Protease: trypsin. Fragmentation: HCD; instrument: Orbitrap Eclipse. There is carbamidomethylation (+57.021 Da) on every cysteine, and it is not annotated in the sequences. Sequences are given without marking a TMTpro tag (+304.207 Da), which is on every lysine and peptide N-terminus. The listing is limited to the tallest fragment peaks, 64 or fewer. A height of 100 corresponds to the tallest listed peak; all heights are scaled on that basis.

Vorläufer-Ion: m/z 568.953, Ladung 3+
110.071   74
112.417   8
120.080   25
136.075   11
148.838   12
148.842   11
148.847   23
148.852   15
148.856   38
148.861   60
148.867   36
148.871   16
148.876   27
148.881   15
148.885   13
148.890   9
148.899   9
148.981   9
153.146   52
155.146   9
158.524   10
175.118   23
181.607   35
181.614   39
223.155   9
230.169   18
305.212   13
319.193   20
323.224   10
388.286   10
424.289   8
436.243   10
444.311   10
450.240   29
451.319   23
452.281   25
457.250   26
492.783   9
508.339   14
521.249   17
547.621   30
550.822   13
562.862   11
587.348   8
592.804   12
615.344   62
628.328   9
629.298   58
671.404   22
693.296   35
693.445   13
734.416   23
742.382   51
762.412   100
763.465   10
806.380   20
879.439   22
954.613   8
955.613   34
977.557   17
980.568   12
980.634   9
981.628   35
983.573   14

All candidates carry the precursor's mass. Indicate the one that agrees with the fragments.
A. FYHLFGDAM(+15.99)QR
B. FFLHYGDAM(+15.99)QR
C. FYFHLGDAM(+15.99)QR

C - FYFHLGDAM(+15.99)QR.

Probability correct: 0.99
Annotated peaks: 762.412: b3, 110.071: imm H, 615.344: b2, 629.298: y6-CH4SO, 742.382: y7-CH4SO, 693.296: y6, 547.621: precursor-CH4SO+++, 450.240: b4++, 457.250: y4-CH4SO, 452.281: b1, 120.080: imm F, 175.118: y1, 734.416: a3, 879.439: y8-CH4SO, 806.380: y7, 521.249: y4, 305.212: intact tag, 592.804: b7++, 136.075: imm Y, 628.328: b8++, 424.289: a1, 587.348: a2